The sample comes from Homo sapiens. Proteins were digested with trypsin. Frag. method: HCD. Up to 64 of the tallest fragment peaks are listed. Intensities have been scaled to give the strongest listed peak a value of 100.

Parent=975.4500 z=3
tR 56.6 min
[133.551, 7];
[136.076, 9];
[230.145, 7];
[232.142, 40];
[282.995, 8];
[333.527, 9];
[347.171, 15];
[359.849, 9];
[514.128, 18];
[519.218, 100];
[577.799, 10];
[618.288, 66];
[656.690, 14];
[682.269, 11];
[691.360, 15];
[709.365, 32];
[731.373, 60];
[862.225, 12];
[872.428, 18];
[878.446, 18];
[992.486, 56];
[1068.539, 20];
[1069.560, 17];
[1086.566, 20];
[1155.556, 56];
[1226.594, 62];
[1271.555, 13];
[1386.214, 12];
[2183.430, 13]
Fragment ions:
232.14  y2
347.17  y3
519.22  y5
618.29  y6
731.37  y7
878.45  y8
992.49  y9
1155.56  y10
1226.59  y11
136.08  imm. Y
Candidate peptides:
1) ELQAHHVHNNSGC(cam)DVAYNFLVGDDGR | 90%
Mass error: +7.7 ppm; Share of listed intensity explained: 64%; From protein: Peptidoglycan recognition protein 4 (PGLYRP4, Q96LB8); Residues: 101-126; Taxon: Homo sapiens; Neutral mass: 2923.328 Da